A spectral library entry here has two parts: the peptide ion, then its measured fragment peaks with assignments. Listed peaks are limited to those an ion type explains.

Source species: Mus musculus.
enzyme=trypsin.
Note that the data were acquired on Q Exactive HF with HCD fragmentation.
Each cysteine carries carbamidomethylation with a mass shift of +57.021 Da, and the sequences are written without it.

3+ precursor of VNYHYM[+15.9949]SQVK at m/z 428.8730
101.07 / 15 imm Q
110.07 / 100 imm H
129.10 / 90 y1-H2O
130.09 / 32 y1-NH3
136.08 / 89 imm Y
147.11 / 51 y1
246.18 / 10 y2
415.17 / 18 int. NYH
422.72 / 26 y7-CH4SO²⁺
454.72 / 44 y7²⁺
461.27 / 11 y4
536.25 / 11 y8²⁺
561.27 / 17 y9-CH4SO²⁺
584.76 / 26 y9-NH3²⁺
593.27 / 18 y9²⁺
608.31 / 10 y5
707.37 / 27 y6-CH4SO
771.37 / 32 y6
908.43 / 11 y7
Confidence: secure

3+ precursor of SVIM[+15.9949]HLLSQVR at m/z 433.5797
101.07 / 4 imm Q
110.07 / 25 imm H
159.11 / 100 a2
175.12 / 15 y1
185.16 / 10 int. VI-CO
187.11 / 16 b2
213.16 / 5 int. VI
223.16 / 5 int. HL-CO
251.15 / 7 int. HL
285.10 / 4 int. M[+15.9949]H
398.19 / 9 int. IM[+15.9949]H
426.76 / 26 y7²⁺
468.27 / 6 y8-CH4SO²⁺
489.28 / 20 y4
500.27 / 12 y8²⁺
511.27 / 5 int. IM[+15.9949]HL
524.82 / 10 y9-CH4SO²⁺
556.81 / 8 y9²⁺
602.36 / 31 y5
715.44 / 23 y6
852.50 / 26 y7
Confidence: secure

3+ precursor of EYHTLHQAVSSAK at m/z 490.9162
101.07 / 27 imm Q
102.06 / 18 a1
110.07 / 100 imm H
129.10 / 77 y1-H2O
130.09 / 47 y1-NH3
136.08 / 30 imm Y
147.11 / 54 y1
187.14 / 19 int. TL-CO
201.12 / 29 y2-NH3
215.14 / 9 int. TL
218.15 / 14 y2
239.11 / 13 int. HT
265.12 / 35 a2
301.13 / 25 int. YH
305.18 / 10 y3
336.69 / 14 y7-H2O²⁺
392.21 / 28 y4
393.55 / 12 y11³⁺
412.16 / 14 b3-H2O
414.22 / 22 y8²⁺
430.17 / 9 b3
446.21 / 23 b7-H2O²⁺
455.21 / 9 b7²⁺
481.73 / 22 b8-H2O²⁺
484.91 / 23 precursor-H2O³⁺
513.21 / 12 b4-H2O
521.29 / 11 y10²⁺
562.32 / 36 y6
580.81 / 11 y11-H2O²⁺
589.82 / 12 y11²⁺
626.29 / 12 b5-H2O
673.35 / 11 y7-NH3
690.38 / 15 y7
763.35 / 11 b6-H2O
Confidence: secure

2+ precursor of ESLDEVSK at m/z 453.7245
102.06 / 46 a1
129.10 / 82 y1-H2O
130.09 / 52 y1-NH3
147.11 / 75 y1
199.07 / 22 b2-H2O
216.13 / 13 y2-H2O
234.14 / 71 y2
312.16 / 12 b3-H2O
333.21 / 25 y3
427.18 / 16 b4-H2O
444.24 / 14 y4-H2O
462.26 / 30 y4
559.27 / 12 y5-H2O
577.28 / 100 y5
690.37 / 27 y6
Confidence: secure